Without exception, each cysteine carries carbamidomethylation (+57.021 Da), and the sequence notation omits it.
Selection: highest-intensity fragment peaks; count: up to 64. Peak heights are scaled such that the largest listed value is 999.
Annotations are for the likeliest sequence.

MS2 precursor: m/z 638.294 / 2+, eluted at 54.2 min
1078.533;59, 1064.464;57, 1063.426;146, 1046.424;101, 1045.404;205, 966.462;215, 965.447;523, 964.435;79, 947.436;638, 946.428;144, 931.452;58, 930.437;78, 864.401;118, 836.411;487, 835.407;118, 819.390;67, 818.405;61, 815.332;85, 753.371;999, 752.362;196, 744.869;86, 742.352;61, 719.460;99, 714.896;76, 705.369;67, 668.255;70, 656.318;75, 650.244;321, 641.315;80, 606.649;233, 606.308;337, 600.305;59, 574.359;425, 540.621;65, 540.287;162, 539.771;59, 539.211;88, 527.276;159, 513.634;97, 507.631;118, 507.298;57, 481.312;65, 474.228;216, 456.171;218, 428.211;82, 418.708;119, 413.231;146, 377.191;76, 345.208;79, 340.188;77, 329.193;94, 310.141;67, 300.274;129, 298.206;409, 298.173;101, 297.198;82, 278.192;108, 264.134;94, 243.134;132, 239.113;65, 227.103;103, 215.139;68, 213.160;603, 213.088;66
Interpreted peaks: b2 (213.16); y2 (298.21); y6 2+ (377.19); y3 (413.23); y7-H3PO4 2+ (418.71); PEND internal (456.17); y4 (527.28); y9-H3PO4 2+ (539.77); y5 (656.32); y6 (753.37); y7-H3PO4 (836.41); y8-H3PO4 (965.45); y8 (1063.43); y9-H3PO4 (1078.53)
Proposed peptides:
1. VIET[Phospho]PENDFK[Label:2H(4)] (99%)
Formula: C53H79[2H]4N12O22P
Calculated mass: 1274.5734 Da
Explained intensity: 39%
Measured neutral mass: 1274.573 Da

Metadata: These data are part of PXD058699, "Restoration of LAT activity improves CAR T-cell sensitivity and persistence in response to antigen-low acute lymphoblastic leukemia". The sample material stems from Homo sapiens. Recorded for this sample: strain: Jurkat (CD22BBz CAR clone) co-incubated with NALM6; material: cells; time: 15 min co-incubation; extract: phosphopeptides (TiO2 and Fe-NTA enrichment); fraction: high pH fraction 5. The peptides result from digestion with trypsin. MS2 spectra: HCD, acquired on Q Exactive HF-X.